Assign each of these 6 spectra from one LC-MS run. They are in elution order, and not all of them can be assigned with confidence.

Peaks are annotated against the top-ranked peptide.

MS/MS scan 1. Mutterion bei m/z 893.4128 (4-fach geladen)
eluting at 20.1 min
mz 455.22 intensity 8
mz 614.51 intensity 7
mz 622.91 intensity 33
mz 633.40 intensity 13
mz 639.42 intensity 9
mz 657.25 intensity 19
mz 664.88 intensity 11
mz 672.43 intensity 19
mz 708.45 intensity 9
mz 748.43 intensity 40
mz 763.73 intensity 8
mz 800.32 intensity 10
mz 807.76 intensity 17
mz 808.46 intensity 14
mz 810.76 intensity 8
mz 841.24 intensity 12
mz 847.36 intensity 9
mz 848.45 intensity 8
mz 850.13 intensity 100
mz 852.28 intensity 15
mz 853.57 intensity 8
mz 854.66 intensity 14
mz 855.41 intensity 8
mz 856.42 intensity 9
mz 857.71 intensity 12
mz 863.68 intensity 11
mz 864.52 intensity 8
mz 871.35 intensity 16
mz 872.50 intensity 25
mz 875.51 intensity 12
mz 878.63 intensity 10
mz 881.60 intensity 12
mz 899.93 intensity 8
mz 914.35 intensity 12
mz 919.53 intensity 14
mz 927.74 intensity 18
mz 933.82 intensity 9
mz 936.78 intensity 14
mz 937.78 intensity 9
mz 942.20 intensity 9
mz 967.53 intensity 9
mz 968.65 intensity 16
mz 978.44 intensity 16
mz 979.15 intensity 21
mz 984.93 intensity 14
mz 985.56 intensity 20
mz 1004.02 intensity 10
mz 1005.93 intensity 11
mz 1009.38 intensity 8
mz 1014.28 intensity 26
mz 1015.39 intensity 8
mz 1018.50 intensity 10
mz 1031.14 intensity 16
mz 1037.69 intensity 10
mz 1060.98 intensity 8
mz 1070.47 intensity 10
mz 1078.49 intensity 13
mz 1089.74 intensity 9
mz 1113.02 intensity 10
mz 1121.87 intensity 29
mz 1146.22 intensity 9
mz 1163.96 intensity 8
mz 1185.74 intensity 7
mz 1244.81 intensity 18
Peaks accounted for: 633.40 (y6); 748.43 (y7); 1018.50 (y10); 1244.81 (y12); 622.91 (y12^2+); 979.15 (y18^2+); 1078.49 (y20^2+); 657.25 (b6); 985.56 (b10); 936.78 (b18^2+); 984.93 (b19^2+); 1163.96 (b22^2+); 967.53 (b10-H2O); 872.50 (b9 or b17^2+)
ID: SPENTQSGALSQQSQAEQPQN[+0.9840]DPENGVDSQLSAK
Est. probability: 0.25
Next best: SPENTQSGALSQQSQAEQPQ[+0.9840]NDPENGVDSQLSAK 0.25; SPENTQSGALSQQSQAEQ[+0.9840]PQNDPENGVDSQLSAK 0.15; SPENTQSGALSQQSQ[+0.9840]AEQPQNDPENGVDSQLSAK 0.10
Too few site-determining ions to place the modification firmly.

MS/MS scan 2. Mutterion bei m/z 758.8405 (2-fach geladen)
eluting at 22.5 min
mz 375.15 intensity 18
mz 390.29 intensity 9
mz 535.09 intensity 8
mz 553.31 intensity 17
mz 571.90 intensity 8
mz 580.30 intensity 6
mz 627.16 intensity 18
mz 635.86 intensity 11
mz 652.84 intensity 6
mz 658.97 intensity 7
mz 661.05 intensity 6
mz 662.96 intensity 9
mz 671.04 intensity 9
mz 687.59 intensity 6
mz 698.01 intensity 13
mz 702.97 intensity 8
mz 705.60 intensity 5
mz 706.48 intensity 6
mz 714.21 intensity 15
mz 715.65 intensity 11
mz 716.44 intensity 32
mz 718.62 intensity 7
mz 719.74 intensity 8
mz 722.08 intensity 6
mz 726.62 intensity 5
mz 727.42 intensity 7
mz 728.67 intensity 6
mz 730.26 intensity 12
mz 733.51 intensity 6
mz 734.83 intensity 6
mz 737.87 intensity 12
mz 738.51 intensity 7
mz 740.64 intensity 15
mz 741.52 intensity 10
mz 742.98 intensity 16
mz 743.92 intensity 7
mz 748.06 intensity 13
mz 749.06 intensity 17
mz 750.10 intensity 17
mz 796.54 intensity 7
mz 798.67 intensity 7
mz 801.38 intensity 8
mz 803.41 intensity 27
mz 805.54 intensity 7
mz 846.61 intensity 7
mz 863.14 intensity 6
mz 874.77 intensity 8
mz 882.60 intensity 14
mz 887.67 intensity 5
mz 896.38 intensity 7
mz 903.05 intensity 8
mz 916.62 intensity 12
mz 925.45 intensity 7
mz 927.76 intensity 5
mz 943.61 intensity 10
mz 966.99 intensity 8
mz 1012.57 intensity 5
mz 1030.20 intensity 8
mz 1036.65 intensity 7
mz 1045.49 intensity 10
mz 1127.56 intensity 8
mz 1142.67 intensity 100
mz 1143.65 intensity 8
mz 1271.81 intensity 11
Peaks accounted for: 390.29 (y4); 553.31 (y5); 716.44 (y6); 803.41 (y7); 916.62 (y8); 1045.49 (y9); 1142.67 (y10); 571.90 (y10^2+); 635.86 (y11^2+); 375.15 (b3); 714.21 (b6); 801.38 (b7); 1127.56 (b9); 1143.65 (y10 isotope)
ID: MN[+0.9840]QPELSYYGTGR
Est. probability: 0.75
Next best: MNQ[+0.9840]PELSYYGTGR 0.20
Too few site-determining ions to place the modification firmly.

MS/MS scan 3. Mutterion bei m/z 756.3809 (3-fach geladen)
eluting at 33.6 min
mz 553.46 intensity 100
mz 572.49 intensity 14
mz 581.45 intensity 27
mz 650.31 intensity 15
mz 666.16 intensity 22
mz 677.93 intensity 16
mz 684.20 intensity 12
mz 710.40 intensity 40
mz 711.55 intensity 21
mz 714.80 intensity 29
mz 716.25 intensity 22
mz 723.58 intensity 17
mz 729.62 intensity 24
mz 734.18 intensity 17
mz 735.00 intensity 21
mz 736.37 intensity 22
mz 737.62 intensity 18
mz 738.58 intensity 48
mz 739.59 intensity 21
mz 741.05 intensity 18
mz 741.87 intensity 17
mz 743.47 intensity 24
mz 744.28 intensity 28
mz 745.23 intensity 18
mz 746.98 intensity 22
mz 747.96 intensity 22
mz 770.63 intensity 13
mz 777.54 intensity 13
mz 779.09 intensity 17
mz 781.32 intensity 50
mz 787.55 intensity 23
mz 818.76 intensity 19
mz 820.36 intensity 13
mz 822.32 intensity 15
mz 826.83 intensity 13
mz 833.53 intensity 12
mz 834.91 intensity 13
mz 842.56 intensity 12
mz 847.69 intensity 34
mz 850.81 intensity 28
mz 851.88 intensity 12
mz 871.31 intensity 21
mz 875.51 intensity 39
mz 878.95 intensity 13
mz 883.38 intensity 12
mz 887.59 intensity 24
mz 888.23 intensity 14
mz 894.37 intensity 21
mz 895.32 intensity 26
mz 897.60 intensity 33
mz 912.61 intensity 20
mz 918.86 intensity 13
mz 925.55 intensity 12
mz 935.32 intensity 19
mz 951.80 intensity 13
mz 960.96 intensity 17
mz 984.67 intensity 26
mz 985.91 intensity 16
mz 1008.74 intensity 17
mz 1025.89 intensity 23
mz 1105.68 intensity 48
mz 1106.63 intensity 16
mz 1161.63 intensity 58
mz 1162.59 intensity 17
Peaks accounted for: 710.40 (y6); 781.32 (y7); 894.37 (y8); 1008.74 (y9); 1105.68 (y10); 553.46 (y10^2+); 723.58 (y13^2+); 787.55 (y14^2+); 887.59 (y16^2+); 960.96 (y17^2+); 1025.89 (y18^2+); 1161.63 (b10); 581.45 (b10^2+); 743.47 (b13^2+); 711.55 (y6 isotope); 1106.63 (y10 isotope); 1162.59 (b10 isotope)
ID: SEEFSLKNPEPNIASATYLR with an M+1 precursor
Est. probability: 0.90
Next best: none found
Mods: none

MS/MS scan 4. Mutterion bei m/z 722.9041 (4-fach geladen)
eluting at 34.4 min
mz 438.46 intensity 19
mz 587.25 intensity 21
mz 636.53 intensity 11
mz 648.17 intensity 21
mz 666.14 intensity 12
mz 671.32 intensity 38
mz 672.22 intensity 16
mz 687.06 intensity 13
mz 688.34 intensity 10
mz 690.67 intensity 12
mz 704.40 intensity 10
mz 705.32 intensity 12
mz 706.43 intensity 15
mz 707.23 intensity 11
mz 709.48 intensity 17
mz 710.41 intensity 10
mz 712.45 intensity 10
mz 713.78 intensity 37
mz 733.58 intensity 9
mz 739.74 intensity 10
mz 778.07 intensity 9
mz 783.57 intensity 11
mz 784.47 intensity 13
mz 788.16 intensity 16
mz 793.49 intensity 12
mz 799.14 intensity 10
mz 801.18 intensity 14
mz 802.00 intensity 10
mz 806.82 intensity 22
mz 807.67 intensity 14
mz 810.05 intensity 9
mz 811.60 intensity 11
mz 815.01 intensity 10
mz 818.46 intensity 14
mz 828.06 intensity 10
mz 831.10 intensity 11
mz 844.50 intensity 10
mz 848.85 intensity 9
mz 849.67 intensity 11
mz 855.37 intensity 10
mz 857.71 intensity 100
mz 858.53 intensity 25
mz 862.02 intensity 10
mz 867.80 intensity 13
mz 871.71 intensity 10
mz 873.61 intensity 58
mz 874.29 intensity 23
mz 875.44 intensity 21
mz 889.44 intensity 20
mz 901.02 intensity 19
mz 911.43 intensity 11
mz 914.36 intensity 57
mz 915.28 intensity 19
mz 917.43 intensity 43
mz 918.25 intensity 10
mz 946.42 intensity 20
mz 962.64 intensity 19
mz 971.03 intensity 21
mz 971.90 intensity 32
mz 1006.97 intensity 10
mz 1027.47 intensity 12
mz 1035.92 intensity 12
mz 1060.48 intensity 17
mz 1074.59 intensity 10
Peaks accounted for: 857.71 (y15^2+); 971.03 (y17^2+); 873.61 (y24^3+); 917.43 (y25^3+); 671.32 (b6); 818.46 (b7); 946.42 (b9); 1060.48 (b10); 688.34 (b13^2+); 811.60 (y7-NH3); 587.25 (b11^2+ or y10^2+); 914.36 (y16^2+ or b25^3+); 672.22 (b6 isotope)
ID: HMSSLDFGANLTTNKPEKSLLTILKK with an M+2 precursor
Est. probability: 0.60
Next best: HMSSLDFGANLTTN[+0.9840]KPEKSLLTILKK with an M+1 precursor 0.35
The 1 Da shift has two readings: isotope or deamidation.

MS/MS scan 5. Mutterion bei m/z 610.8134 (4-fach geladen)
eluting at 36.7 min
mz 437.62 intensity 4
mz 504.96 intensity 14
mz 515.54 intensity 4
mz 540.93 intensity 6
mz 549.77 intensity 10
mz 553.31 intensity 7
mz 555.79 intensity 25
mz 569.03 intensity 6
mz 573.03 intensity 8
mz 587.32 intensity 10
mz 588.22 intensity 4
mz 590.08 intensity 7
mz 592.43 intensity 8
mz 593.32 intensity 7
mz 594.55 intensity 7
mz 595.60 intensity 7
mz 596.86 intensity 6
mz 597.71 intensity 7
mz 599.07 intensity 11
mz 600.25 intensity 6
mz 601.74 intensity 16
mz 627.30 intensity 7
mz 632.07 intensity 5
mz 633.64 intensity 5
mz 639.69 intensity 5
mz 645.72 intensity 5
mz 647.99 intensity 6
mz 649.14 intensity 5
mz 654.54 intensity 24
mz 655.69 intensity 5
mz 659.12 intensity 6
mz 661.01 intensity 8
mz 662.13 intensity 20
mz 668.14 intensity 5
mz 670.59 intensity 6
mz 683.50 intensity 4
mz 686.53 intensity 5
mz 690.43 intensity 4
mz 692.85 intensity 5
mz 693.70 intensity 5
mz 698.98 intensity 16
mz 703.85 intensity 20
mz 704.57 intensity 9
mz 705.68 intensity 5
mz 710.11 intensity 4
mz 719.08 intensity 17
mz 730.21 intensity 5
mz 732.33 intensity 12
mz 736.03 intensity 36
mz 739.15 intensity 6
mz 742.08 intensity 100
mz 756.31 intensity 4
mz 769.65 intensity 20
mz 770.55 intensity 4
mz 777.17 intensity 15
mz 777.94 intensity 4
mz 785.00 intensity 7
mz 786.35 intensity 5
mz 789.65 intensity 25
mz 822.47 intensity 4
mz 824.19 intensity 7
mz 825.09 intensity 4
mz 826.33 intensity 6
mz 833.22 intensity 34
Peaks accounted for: 654.54 (y11^2+); 719.08 (y12^2+); 769.65 (y13^2+); 742.08 (y19^3+); 704.57 (b12^2+); 833.22 (b14^2+)
ID: SEENSNKLTEYIQELGTKVEK with an M+1 precursor
Est. probability: 0.75
Next best: none found

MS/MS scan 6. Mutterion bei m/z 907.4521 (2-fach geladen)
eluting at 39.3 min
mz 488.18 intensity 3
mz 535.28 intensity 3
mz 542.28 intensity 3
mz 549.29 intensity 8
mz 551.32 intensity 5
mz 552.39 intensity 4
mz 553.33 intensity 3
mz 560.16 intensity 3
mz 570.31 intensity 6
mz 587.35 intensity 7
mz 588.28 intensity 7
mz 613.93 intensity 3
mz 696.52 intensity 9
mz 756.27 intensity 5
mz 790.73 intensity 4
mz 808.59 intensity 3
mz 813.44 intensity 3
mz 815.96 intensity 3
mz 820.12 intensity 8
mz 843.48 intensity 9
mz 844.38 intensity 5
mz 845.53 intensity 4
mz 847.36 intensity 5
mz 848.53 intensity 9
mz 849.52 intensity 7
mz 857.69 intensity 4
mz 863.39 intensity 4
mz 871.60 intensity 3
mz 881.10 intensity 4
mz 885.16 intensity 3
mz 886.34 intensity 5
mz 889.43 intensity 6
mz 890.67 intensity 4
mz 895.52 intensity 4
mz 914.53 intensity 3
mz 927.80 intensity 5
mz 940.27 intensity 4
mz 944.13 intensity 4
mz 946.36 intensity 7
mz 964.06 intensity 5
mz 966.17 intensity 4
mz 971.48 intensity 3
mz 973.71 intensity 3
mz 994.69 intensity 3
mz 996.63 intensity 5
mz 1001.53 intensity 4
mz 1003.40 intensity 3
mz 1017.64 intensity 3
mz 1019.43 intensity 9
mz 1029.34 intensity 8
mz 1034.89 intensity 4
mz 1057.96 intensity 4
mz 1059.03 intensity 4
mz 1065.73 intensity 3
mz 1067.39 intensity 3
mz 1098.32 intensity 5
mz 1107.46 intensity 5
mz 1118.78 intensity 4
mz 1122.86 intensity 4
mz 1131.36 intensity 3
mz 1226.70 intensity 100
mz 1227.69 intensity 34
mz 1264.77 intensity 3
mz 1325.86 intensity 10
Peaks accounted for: 549.29 (y4); 696.52 (y5); 843.48 (y6); 914.53 (y7); 1001.53 (y8); 1226.70 (y10); 1325.86 (y11); 820.12 (y14^2+); 488.18 (b5); 587.35 (b6); 1264.77 (b12); 570.31 (b6-NH3); 844.38 (y6 isotope); 1227.69 (y10 isotope)
ID: SSQGQVPQSAFFFQVR with an M+1 precursor
Est. probability: 0.40
Next best: SSQGQ[+0.9840]VPQSAFFFQVR 0.35; SSQ[+0.9840]GQVPQSAFFFQVR 0.15

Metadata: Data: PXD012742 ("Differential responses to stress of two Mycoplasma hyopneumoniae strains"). The study's record names Mesomycoplasma hyopneumoniae J and Mesomycoplasma hyopneumoniae 7448. Recorded for this sample: strain: 7448; treatment: control (no stress). Protein cleavage by trypsin. Run on LTQ Orbitrap Elite, fragmented with CID. MS2 resolution: low (0.5 m/z tolerance).